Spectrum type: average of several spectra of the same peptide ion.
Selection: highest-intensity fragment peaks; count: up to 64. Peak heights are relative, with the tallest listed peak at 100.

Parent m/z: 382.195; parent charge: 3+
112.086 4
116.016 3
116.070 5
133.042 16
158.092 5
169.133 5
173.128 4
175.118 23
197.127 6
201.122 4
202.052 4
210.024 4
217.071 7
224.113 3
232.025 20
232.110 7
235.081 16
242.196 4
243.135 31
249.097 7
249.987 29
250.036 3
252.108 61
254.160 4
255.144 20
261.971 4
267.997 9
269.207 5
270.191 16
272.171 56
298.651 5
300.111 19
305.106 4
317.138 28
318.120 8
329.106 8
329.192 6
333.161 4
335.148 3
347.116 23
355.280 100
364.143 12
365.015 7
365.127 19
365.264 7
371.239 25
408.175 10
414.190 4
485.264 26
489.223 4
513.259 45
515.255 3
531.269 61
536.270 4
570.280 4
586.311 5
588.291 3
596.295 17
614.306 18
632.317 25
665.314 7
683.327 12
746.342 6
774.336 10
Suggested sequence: C[+57.0215]RPVTC[+57.0215]VPR
Match probability: 99%
Modified residues: carbamidomethylation on C1 and carbamidomethylation on C6
Formula: C46H81N17O13S2
Calculated monoisotopic mass: 1143.5641 Da
Explained intensity: 48%
Order not fixed by the main ion series: C1-R2
Fragment matches: 112.086 is immonium R-NH3; 133.042 is a1+; 158.092 is y1-NH3+; 169.133 is int PV-CO; 173.128 is int VT-CO; 175.118 is y1+; 197.127 is int PV; 201.122 is int VT; 254.160 is y2-H2O+; 255.144 is y2-NH3+; 272.171 is y2+; 298.651 is b5-H2O++; 300.111 is b2-NH3+; 317.138 is b2+; 371.239 is y3+; 414.190 is b3+; 485.264 is a4+; 513.259 is b4+; 531.269 is y4+; 586.311 is a5+; 596.295 is b5-H2O+; 614.306 is b5+; 632.317 is y5+; 746.342 is a6+; 774.336 is b6+

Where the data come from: The biological source of the sample is Homo sapiens. The experiment used HCD for fragmentation.